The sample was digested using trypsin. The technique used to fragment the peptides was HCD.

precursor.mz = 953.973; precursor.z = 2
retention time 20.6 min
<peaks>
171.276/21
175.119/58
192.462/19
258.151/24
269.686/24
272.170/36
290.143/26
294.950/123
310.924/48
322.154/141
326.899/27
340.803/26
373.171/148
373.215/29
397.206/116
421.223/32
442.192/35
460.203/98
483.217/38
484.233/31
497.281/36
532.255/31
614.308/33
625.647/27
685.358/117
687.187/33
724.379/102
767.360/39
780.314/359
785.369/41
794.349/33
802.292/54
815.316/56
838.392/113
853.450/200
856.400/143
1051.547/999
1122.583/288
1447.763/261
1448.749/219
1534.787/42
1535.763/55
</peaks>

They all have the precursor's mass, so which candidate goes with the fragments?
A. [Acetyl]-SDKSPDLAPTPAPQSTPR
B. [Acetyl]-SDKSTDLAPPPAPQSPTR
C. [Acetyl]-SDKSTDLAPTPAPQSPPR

Candidate A, [Acetyl]-SDKSPDLAPTPAPQSTPR.

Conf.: 0.90
Annotation: 175.119 y1+, 272.170 y2+, 373.215 y3+, 685.358 y6+, 853.450 y8+, 1051.547 y10+, 1122.583 y11+, 1447.763 y14+, 724.379 y14++, 1534.787 y15+, 373.171 b3+, 460.203 b4+, 785.369 b7+, 856.400 b8+, 442.192 b4-H2O+, 767.360 b7-H2O+, 838.392 b8-H2O+, 397.206 internal PDLA